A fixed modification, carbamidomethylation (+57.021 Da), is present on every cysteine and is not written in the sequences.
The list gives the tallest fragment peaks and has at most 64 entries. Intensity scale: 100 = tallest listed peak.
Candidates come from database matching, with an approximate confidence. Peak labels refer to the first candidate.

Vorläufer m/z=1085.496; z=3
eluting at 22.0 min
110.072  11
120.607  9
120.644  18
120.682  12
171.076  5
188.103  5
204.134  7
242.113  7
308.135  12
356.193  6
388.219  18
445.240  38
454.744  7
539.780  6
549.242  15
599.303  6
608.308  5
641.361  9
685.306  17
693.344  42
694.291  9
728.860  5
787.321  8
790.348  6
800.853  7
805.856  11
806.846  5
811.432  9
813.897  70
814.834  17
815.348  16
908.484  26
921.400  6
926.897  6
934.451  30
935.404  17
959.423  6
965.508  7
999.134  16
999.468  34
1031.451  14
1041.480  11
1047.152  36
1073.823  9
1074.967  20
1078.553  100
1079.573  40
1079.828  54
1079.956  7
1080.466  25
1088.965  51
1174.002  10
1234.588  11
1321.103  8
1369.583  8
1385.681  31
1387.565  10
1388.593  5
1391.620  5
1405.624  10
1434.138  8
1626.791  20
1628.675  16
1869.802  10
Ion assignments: [(1078.553, "y12"), (813.897, "y18++"), (1079.828, "prec-NH3+++"), (1088.965, "b24++"), (693.344, "y15++"), (445.240, "y5"), (1047.152, "y35+++"), (999.468, "y33+++ 13C"), (1385.681, "y15"), (934.451, "y21++"), (908.484, "y10"), (1626.791, "y18"), (388.219, "y4"), (935.404, "b21++"), (999.134, "y33+++"), (1628.675, "b18"), (549.242, "int. P(+15.99)GAP(+15.99)GH"), (308.135, "b7++"), (110.072, "immonium H"), (1234.588, "y27++"), (1174.002, "b26++"), (1405.624, "b31++"), (1869.802, "b21"), (641.361, "y7"), (811.432, "y9"), (694.291, "b15++"), (1369.583, "b15-H2O"), (1434.138, "b32++"), (787.321, "b9"), (965.508, "y11"), (1079.956, "b24-H2O++"), (204.134, "y2"), (454.744, "y10++"), (242.113, "int. P(+15.99)GA"), (926.897, "b21-NH3++"), (539.780, "y12++"), (356.193, "int. P(+15.99)GGK"), (599.303, "y13-H2O++"), (171.076, "int. P(+15.99)G"), (608.308, "y13++"), (728.860, "y16++")]
Interpretation: DGSP(+15.99)GGKGDRGENGSP(+15.99)GAP(+15.99)GAP(+15.99)GHP(+15.99)GPP(+15.99)GPVGPSGK, probability 35%
Precursor neutral mass: 3253.466 Da

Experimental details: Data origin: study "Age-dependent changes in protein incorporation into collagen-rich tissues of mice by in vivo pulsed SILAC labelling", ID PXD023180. Species of origin: Mus musculus. Male mice were fed a heavy-lysine SILAC diet for 3-week pulses at different ages (weaning to 7 weeks, with or without a 3-week light chase; 12–15 weeks; 42–45 weeks). The study measured new protein incorporation into cartilage, bone, skin and plasma to follow proteome turnover during skeletal growth and ageing. enzyme=trypsin. MS2 fragmentation method: HCD.